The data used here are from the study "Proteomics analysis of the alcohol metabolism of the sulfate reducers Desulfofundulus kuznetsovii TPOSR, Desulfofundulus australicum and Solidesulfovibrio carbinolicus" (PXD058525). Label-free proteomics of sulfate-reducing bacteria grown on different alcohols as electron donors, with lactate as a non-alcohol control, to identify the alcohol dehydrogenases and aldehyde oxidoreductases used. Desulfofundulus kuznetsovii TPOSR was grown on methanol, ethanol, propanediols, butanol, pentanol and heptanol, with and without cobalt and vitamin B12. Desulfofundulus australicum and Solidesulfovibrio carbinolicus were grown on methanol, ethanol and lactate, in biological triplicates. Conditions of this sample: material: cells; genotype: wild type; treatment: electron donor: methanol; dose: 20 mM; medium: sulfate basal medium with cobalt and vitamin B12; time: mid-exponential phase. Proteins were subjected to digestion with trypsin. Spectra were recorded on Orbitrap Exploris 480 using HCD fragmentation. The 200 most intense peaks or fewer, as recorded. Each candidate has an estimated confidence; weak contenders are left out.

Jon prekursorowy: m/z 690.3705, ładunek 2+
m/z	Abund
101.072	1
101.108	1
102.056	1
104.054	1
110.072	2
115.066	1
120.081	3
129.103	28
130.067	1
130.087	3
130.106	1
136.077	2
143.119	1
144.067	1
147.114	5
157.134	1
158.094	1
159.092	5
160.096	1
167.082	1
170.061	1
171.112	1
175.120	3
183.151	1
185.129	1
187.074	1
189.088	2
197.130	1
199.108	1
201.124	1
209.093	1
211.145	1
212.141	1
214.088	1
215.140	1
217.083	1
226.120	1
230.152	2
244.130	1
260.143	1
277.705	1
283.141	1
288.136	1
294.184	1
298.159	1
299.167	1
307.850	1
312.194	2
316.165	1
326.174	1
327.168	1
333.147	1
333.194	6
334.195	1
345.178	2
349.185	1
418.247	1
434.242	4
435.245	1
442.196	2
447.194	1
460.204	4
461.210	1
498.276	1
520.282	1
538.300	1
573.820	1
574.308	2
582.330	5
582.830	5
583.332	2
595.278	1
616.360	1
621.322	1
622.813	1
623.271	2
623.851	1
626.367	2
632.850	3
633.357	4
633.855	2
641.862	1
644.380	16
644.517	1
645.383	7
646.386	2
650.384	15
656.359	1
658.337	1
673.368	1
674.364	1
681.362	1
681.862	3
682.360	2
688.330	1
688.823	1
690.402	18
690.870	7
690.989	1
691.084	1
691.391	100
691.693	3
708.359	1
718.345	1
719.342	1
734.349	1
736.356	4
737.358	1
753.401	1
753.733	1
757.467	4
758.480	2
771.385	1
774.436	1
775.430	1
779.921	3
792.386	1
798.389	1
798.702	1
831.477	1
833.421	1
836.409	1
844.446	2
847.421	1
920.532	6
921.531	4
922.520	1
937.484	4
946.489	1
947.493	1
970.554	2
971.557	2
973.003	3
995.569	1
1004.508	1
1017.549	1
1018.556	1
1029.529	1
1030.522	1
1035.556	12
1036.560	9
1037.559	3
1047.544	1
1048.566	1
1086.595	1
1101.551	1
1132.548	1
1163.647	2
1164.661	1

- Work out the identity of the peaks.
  [(147.114, "y1 +K"), (333.194, "y2 +W"), (434.242, "y3 +T"), (644.380, "y5 +PL"), (757.467, "y6 +L"), (920.532, "y7 +Y"), (1035.556, "y8 +D"), (1163.647, "y9 +K"), (582.330, "y9 2+"), (632.850, "y10 2+ +T"), (217.083, "b2 +DT"), (345.178, "b3 +K"), (460.204, "b4 +D"), (623.271, "b5 +Y"), (736.356, "b6 +L"), (946.489, "b8 +PL"), (1047.544, "b9 +T"), (129.103, "y1-H2O"), (130.087, "y1-NH3"), (316.165, "y2-NH3"), (626.367, "y5-H2O"), (1017.549, "y8-H2O"), (573.820, "y9-NH3 2+"), (623.851, "y10-H2O 2+"), (327.168, "b3-H2O"), (442.196, "b4-H2O"), (718.345, "b6-H2O"), (1029.529, "b9-H2O"), (1030.522, "b9-NH3"), (189.088, "a2"), (595.278, "a5"), (708.359, "a6"), (681.362, "precursor-H2O 2+"), (681.862, "precursor-NH3 2+"), (183.151, "int LP-CO"), (197.130, "int LT-H2O"), (211.145, "int LP"), (212.141, "int TK-H2O"), (215.140, "int LT"), (230.152, "int TK"), (244.130, "int KD"), (260.143, "int TW-CO"), (288.136, "int TW"), (294.184, "int PLT-H2O"), (312.194, "int PLT"), (498.276, "int PLTW"), (520.282, "int KDYL"), (101.108, "immonium K"), (136.077, "immonium Y"), (159.092, "immonium W"), (130.106, "y1-H2O 13C"), (160.096, "immonium W 13C"), (334.195, "y2 13C"), (435.245, "y3 13C"), (461.210, "b4 13C"), (582.830, "y9 2+ 13C"), (583.332, "y9 2+ 13C2"), (633.357, "y10 2+ 13C"), (633.855, "y10 2+ 13C2"), (645.383, "y5 13C"), (646.386, "y5 13C2"), (682.360, "precursor-NH3 2+ 13C"), (719.342, "b6-H2O 13C"), (737.358, "b6 13C"), (921.531, "y7 13C"), (947.493, "b8 13C"), (1018.556, "y8-H2O 13C"), (1036.560, "y8 13C"), (1037.559, "y8 13C2")]

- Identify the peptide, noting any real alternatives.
  DTKDYLPLTWK
Assignment confidence: 99%